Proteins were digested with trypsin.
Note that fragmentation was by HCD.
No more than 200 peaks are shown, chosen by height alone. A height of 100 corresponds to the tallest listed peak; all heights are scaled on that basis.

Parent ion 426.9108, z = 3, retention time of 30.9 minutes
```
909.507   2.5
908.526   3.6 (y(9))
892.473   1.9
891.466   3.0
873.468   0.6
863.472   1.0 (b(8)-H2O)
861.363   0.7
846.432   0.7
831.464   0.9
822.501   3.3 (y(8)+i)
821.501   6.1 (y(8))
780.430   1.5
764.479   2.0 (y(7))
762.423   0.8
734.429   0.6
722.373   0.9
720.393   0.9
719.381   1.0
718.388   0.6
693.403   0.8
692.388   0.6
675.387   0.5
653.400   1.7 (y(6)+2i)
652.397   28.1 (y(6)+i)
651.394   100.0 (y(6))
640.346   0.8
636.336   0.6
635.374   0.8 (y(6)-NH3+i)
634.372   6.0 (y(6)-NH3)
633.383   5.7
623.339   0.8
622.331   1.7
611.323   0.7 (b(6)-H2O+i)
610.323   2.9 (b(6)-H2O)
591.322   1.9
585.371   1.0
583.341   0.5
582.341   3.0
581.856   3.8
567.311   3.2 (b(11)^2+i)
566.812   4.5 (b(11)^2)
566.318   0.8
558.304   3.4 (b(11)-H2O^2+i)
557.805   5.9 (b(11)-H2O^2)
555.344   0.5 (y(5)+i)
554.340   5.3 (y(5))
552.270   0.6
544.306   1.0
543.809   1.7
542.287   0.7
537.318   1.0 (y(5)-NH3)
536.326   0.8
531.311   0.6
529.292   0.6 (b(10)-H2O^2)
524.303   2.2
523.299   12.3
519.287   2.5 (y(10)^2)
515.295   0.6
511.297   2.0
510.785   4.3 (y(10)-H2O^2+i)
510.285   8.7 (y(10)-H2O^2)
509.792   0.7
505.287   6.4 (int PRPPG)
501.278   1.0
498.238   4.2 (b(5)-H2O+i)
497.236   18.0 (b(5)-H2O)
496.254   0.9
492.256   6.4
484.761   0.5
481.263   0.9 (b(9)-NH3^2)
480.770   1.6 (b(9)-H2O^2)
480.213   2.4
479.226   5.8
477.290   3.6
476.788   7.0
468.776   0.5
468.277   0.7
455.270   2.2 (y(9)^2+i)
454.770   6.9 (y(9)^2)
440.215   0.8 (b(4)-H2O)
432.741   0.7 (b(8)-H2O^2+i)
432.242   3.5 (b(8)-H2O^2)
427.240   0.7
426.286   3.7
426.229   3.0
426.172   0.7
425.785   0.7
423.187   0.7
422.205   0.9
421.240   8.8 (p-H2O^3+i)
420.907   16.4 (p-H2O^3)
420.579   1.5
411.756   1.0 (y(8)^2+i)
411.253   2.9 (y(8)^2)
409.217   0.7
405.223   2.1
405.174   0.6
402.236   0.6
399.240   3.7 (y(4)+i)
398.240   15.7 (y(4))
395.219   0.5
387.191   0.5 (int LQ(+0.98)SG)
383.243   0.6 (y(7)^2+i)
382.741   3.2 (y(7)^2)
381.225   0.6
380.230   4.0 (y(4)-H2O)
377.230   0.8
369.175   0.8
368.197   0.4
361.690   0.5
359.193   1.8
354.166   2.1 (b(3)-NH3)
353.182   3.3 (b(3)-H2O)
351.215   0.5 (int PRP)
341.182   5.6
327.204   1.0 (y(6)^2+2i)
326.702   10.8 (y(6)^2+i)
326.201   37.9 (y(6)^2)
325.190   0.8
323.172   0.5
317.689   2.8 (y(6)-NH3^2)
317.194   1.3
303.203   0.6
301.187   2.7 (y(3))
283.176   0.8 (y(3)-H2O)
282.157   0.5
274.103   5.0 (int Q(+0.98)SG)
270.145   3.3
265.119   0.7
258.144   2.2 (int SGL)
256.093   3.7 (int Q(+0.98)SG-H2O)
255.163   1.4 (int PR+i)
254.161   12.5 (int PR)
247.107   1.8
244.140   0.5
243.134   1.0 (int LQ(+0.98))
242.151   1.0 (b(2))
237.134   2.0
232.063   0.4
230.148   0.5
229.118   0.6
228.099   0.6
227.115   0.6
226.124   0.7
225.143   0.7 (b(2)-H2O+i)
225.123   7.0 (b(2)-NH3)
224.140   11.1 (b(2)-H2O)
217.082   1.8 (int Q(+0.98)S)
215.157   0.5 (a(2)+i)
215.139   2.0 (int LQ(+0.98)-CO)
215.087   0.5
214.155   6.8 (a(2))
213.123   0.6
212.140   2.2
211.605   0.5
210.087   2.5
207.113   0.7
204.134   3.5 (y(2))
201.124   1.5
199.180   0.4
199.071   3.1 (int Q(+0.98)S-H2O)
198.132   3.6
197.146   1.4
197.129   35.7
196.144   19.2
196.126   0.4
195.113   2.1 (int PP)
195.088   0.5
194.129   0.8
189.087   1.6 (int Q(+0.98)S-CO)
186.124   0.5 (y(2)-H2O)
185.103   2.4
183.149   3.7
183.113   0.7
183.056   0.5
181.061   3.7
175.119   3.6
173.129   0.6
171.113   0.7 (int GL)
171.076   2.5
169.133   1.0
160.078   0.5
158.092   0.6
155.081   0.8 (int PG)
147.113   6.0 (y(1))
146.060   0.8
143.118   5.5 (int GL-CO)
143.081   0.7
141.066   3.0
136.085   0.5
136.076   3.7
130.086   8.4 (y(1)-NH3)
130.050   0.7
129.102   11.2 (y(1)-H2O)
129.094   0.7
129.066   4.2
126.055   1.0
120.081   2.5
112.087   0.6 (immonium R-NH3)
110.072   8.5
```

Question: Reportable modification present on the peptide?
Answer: Affirmative: deamidation on Q3.

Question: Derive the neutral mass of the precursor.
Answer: Using (m/z − 1.00728) × 3, the mass is 1277.711 Da.

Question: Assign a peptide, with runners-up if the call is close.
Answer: QLQ(+0.98)SGLPRPPGK
Match confidence: confident, 99%
Alternatives: none

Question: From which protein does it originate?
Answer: Fibroblast growth factor 3 (FGF3, P11487), residues 193 to 204.

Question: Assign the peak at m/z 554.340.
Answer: m/z 554.340 is assigned as y(5), that is, the last 5 residues (RPPGK), charge 1+.

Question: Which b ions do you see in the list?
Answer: b2 and b11.

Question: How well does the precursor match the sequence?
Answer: Against the calculated m/z of 426.9103, the error is +1.1 ppm.